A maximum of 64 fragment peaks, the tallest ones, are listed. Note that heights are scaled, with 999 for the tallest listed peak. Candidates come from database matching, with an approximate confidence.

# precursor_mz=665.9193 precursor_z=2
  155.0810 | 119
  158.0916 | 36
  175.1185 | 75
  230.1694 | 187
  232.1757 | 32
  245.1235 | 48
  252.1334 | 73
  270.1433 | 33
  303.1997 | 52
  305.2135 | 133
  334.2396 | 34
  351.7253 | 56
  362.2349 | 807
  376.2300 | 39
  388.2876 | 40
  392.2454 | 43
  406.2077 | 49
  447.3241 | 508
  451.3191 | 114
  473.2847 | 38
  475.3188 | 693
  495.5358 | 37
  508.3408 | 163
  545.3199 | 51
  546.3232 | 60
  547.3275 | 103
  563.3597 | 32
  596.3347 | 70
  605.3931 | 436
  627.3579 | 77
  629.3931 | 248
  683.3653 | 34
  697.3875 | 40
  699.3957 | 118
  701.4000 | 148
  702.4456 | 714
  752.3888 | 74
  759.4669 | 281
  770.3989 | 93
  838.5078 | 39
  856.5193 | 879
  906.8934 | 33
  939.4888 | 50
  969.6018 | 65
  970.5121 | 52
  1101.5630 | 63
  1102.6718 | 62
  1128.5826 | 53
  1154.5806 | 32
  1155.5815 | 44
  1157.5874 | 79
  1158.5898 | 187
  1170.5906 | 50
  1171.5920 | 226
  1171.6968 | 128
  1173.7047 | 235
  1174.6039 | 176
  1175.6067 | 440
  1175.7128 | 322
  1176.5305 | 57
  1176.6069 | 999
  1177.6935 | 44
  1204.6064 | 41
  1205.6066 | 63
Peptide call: (tmtpro)-GLPGPPGK(tmtpro)
Est. probability: 99%
Close rivals: none
Modified residues: a TMTpro tag on the N-terminus and a TMTpro tag on K8
Chemical formula: C49[13C]14H105N11[15N]4O15
Calculated mass: 1329.8266 Da
Backbone bonds with an ion: 7 of 7
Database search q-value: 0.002
Residues whose order the peaks leave open: none
Peak assignments: {"155.0810": "internal-PG", "252.1334": "internal-PGP", "305.2135": "cleaved tag", "334.2396": "a1", "351.7253": "y4++", "362.2349": "b1", "406.2077": "internal-PGPPG", "447.3241": "a2", "451.3191": "y1", "475.3188": "b2", "508.3408": "y2", "605.3931": "y3", "629.3931": "b4", "702.4456": "y4", "759.4669": "y5", "856.5193": "y6", "969.6018": "y7"}

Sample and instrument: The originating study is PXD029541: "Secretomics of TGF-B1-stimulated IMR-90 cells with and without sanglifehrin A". Sample source (organism): Homo sapiens. The study asks whether the natural product sanglifehrin A, which targets the collagen chaperone cyclophilin B, reduces collagen secretion by activated myofibroblasts. The secreted proteins of TGF-beta1-stimulated IMR-90 lung fibroblasts, with and without sanglifehrin A, were profiled by TMT-labelled quantitative proteomics. Each run holds a fraction of one multiplexed pool. Sample conditions: strain: IMR-90; material: lung fibroblast culture supernatant (secretome); method: TMT multiplexed, Orbitrap Fusion Lumos; extract: tryptic peptides. The sample was digested using trypsin.